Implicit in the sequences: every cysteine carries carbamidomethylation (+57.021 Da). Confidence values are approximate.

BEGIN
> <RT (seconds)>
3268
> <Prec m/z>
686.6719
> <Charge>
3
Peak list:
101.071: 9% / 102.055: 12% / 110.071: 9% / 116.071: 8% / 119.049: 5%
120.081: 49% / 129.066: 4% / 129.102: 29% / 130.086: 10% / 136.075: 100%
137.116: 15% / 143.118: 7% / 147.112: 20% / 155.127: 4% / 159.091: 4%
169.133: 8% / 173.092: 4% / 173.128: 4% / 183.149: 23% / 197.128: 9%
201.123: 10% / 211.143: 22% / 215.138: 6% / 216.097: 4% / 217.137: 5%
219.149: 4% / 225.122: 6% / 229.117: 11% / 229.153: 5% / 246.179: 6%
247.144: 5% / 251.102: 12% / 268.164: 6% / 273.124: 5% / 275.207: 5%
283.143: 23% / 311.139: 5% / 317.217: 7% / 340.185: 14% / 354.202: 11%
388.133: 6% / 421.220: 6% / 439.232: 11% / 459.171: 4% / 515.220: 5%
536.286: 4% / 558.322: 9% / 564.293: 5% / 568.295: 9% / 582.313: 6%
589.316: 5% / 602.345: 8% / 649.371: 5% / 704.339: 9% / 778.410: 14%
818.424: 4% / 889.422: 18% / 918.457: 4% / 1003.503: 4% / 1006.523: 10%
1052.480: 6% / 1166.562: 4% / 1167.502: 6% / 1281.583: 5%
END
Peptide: KFYPLEIDYGQDEE(me)AVK
Confidence in the match: about even, 45%
Other candidates: KFYPLEIDYGQDE(me)EAVK (about even, 45%)
Protein match: Poly [ADP-ribose] polymerase 1 (PARP1, P09874); Location: 637-653; Protein's organism: Homo sapiens; Neutral mass: 2056.994 Da
Peak assignments (first sequence):
ion	m/z
imm(Q)	101.071
imm(E)	102.055
imm(F)	120.081
y1-H2O	129.102
y1-NH3	130.086
imm(Y)	136.075
y1	147.112
internal-PL-CO	183.149
internal-ID-CO	201.123
internal-PL	211.143
internal-ID	229.117
y2-NH3	229.153
y2	246.179
internal-FY-CO	283.143
internal-FY	311.139
y3	317.217
internal-PLE	340.185
internal-DEE(me)	388.133
b3-H2O	421.220
b3	439.232
internal-DEE(me)A	459.171
b4	536.286
internal-PLEID	568.295
y5	589.316
b5	649.371
y6	704.339
b6	778.410
y8	889.422
b8	1006.523
y9	1052.480
y10	1167.502

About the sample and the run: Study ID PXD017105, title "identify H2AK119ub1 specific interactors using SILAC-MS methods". The sample under study is from Homo sapiens. Recorded for this sample: strain: HEK293T; material: nuclear extract pull-down; extract: mononucleosome pull-down, in-gel digest; bait: H2AK119ub1 mononucleosome and unmodified H2A mononucleosome mixed. Protease: trypsin. Instrument: Q Exactive (fragmentation by HCD).